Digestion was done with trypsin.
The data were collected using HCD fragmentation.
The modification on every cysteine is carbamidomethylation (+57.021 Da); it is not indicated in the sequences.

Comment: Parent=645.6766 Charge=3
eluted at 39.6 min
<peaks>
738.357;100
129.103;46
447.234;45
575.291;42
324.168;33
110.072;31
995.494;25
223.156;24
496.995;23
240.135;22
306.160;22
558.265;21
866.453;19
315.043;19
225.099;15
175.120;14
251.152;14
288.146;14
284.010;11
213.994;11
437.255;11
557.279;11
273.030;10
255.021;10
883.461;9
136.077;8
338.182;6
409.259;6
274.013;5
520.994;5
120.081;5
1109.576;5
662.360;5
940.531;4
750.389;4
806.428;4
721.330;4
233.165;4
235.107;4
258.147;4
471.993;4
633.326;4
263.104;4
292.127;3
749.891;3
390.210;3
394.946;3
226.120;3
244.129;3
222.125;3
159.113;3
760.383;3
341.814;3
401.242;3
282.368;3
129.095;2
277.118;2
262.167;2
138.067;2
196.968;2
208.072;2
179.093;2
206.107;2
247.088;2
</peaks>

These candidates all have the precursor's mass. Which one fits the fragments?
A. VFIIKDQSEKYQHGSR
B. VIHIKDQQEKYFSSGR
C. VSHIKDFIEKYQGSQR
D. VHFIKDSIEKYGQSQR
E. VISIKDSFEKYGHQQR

Select C (VSHIKDFIEKYQGSQR).

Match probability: 0.99
Fragment ions: 110.07 is imm H | 120.08 is imm F | 136.08 is imm Y | 159.11 is a2 | 175.12 is y1 | 223.16 is int(HI-28) | 225.10 is int(SH) | 235.11 is int(DF-28) | 240.14 is int(EK-18) | 244.13 is int(KD) | 251.15 is int(HI) | 258.15 is int(EK) | 263.10 is int(DF) | 288.15 is y5(2+) | 306.16 is b3-18 | 324.17 is b3 | 338.18 is int(SHI) | 390.21 is y3 | 409.26 is a4 | 437.26 is b4 | 447.23 is y4 | 557.28 is y5-18 | 558.27 is y5-17 | 575.29 is y5 | 662.36 is b6-18 | 721.33 is y6-17 | 738.36 is y6 | 749.89 is y12(2+) | 750.39 is y12(2+) isotope | 806.43 is y13(2+) | 866.45 is y7 | 940.53 is b8 | 995.49 is y8